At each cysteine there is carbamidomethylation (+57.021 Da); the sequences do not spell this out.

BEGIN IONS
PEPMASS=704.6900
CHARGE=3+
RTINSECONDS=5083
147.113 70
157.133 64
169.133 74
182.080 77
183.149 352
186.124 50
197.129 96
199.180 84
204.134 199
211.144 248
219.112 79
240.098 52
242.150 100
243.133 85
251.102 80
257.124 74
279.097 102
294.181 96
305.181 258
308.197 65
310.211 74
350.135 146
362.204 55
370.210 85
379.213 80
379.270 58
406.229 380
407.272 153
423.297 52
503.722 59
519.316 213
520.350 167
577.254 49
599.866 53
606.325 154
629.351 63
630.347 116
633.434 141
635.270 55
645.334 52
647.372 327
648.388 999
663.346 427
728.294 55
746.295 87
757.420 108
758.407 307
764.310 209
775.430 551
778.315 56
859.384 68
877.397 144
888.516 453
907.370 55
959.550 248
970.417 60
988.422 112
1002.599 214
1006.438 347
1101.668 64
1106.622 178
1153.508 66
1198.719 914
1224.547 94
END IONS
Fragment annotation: 147.11 y1+ +K; 204.13 y2+ +G; 305.18 y3+ +T; 406.23 y4+ +T; 519.32 y5+ +I; 647.37 y6+ +Q; 775.43 y7+ +Q; 888.52 y8+ +I; 959.55 y9+ +A; 1106.62 y10+ +F; 635.27 b6+; 764.31 b7+ +E; 877.40 b8+ +L; 1006.44 b9+ +E; 1153.51 b10+ +F; 1224.55 b11+ +A; 186.12 y2-H2O+; 630.35 y6-NH3+; 757.42 y7-H2O+; 758.41 y7-NH3+; 379.21 y7-H2O++; 746.30 b7-H2O+; 859.38 b8-H2O+; 988.42 b9-H2O+; 219.11 internal FA; 242.15 internal IQ; 243.13 internal EL; 257.12 internal QQ; 350.14 internal TTM[+15.9949]; 370.21 internal IQQ
Possible identities:
1. VTTM[+15.9949]DAELEFAIQQITTGK: 99%
Modifications: oxidation on M4 | Calculated monoisotopic mass: 2111.0456 Da | Matched intensity: 50% | Bonds covered: 13 of 18 | Precursor neutral mass: 2111.048 Da | Order taken from the database: V1-A6

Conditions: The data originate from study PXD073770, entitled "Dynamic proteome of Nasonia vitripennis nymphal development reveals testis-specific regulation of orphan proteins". The sample under study is from Nasonia vitripennis. Enzyme used for proteolysis: trypsin. The mass spectrometer was Q Exactive HF.